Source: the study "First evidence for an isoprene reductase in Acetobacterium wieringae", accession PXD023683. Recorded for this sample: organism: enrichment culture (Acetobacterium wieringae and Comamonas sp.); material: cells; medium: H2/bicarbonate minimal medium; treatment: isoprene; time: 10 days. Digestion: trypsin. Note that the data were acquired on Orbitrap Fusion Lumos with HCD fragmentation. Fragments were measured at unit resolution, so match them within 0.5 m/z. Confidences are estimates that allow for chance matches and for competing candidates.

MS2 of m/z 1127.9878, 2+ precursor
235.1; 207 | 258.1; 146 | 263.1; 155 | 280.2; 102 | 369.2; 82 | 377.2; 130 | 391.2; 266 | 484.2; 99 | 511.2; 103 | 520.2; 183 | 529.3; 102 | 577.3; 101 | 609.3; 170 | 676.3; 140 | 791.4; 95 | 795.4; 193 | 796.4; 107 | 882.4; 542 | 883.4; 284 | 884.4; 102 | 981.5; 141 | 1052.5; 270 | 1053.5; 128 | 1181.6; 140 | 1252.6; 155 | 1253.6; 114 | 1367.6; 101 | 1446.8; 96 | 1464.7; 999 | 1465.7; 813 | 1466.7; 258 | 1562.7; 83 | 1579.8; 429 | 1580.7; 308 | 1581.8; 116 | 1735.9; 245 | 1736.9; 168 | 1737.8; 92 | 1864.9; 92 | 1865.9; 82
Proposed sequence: N(+0.98)FQEGVDPDAEAVSGETMTEK 0.95
PTMs: deamidation on N1
Molecular formula: C93H143N23O40S
Monoisotopic mass: 2253.9583 Da
Precursor error: +1.2 ppm
Intensity explained: 87%
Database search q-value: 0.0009
Observed mass: 2253.961 Da
Stretches of unproven order: N1-F2, G15-E16, T17-M18, T19-K21
What each peak is:
235.1; 207 (a2) | 258.1; 146 (y2-H2O) | 263.1; 155 (b2) | 280.2; 102 (none) | 369.2; 82 (none) | 377.2; 130 (y3) | 391.2; 266 (b3) | 484.2; 99 (none) | 511.2; 103 (none) | 520.2; 183 (b4) | 529.3; 102 (none) | 577.3; 101 (b5) | 609.3; 170 (y5) | 676.3; 140 (b6) | 791.4; 95 (b7) | 795.4; 193 (y7) | 796.4; 107 (y7 isotope) | 882.4; 542 (y8) | 883.4; 284 (y8 isotope) | 884.4; 102 (none) | 981.5; 141 (y9) | 1052.5; 270 (y10) | 1053.5; 128 (y10 isotope) | 1181.6; 140 (y11) | 1252.6; 155 (y12) | 1253.6; 114 (y12 isotope) | 1367.6; 101 (y13) | 1446.8; 96 (y14-H2O) | 1464.7; 999 (y14) | 1465.7; 813 (y14 isotope) | 1466.7; 258 (none) | 1562.7; 83 (y15-NH3) | 1579.8; 429 (y15) | 1580.7; 308 (y15 isotope) | 1581.8; 116 (none) | 1735.9; 245 (y17) | 1736.9; 168 (y17 isotope) | 1737.8; 92 (none) | 1864.9; 92 (y18) | 1865.9; 82 (y18 isotope)